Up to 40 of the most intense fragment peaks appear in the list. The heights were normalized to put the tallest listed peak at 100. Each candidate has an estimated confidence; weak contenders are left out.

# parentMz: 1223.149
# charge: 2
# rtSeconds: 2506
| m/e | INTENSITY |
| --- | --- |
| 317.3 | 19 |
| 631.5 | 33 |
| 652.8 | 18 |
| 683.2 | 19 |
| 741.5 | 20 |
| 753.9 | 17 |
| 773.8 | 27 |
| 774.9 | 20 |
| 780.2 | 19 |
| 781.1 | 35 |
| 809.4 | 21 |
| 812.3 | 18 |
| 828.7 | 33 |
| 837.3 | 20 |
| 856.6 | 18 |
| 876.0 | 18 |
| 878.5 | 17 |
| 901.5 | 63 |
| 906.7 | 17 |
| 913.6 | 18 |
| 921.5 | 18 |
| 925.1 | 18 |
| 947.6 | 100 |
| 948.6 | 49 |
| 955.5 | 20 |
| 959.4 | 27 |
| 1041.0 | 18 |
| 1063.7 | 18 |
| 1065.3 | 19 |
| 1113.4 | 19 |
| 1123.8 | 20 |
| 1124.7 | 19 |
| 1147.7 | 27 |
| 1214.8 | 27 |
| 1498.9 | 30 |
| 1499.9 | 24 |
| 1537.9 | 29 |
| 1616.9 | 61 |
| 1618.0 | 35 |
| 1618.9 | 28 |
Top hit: VTVGTAN(deam)GKPGDTVTVPVTFADVAK
Estimated confidence: 65%
Next best: none in contention
Neutral mass: 2444.283 Da
Assignments: y3 (317.3), y18++ (901.5), y9 (947.6), y9 13C (948.6), a11 (955.5), y19++ (959.4), y11 (1147.7), b16 (1498.9), b16 13C (1499.9), y16 (1616.9), y16 13C (1618.0)

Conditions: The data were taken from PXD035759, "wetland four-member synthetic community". Sample conditions: organism: Ruminiclostridium cellulolyticum + Desulfovibrio vulgaris + Methanospirillum hungatei + Methanosaeta concilii; strain: H10 + Hildenborough + JF-1 + GP6; material: cells (quad-culture cell pellet); medium: modified VM medium with 10 g/L cellulose. Proteins were digested with trypsin. Measured on LTQ Orbitrap Elite (HCD). MS2 resolution: low (0.5 m/z tolerance).